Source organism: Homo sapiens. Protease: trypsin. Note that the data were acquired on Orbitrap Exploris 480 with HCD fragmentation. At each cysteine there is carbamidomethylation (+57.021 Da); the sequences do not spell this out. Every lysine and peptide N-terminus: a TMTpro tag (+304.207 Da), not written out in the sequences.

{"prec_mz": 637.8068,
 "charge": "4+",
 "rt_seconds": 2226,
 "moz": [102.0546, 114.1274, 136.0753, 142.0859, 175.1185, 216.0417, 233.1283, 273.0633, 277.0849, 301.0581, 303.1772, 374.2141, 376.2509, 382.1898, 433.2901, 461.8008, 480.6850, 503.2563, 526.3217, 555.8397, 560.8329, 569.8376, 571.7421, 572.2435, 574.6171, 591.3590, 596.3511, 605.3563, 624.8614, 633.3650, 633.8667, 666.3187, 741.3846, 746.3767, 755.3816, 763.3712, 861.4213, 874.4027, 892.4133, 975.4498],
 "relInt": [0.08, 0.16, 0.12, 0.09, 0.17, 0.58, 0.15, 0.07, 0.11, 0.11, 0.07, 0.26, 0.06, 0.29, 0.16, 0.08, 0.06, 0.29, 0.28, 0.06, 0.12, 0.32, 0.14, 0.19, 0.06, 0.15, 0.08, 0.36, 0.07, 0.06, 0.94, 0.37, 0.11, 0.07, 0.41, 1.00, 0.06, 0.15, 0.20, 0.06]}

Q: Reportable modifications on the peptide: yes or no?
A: Yes (phosphorylation on Y9 and oxidation on M10).

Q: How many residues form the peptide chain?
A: The peptide has 17 residues.

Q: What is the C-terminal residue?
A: R = arginine.

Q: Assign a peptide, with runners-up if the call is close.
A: AGKGESAGY[+79.9663]M[+15.9949]EPYEAQR (confidence 0.90); alternatively AGKGES[+79.9663]AGYM[+15.9949]EPYEAQR (confidence 0.05)
The doubt is over which residue is modified.

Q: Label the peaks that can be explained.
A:
102.0546 → immonium E
136.0753 → immonium Y
175.1185 → y1
216.0417 → immonium Y(ph)
273.0633 → int GY[+79.9663]-CO
277.0849 → int M[+15.9949]E
301.0581 → int GY[+79.9663]
303.1772 → y2
374.2141 → y3
376.2509 → b1
382.1898 → y6++
433.2901 → b3++
461.8008 → b4++
503.2563 → y4
526.3217 → b5++
560.8329 → b6-H2O++
569.8376 → b6++
596.3511 → b7-H2O++
605.3563 → b7++
624.8614 → b8-H2O++
633.8667 → b8++
666.3187 → y5
746.3767 → b9-H2O++
755.3816 → b9++
763.3712 → y6
874.4027 → y7-H2O
892.4133 → y7
975.4498 → y8-CH4SO

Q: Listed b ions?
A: b1, b3, b4, b5, b6, b7, b8 and b9.

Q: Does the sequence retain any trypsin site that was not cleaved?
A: Yes, 1: after K3.

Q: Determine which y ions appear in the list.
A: y1, y2, y3, y4, y5, y6 and y7.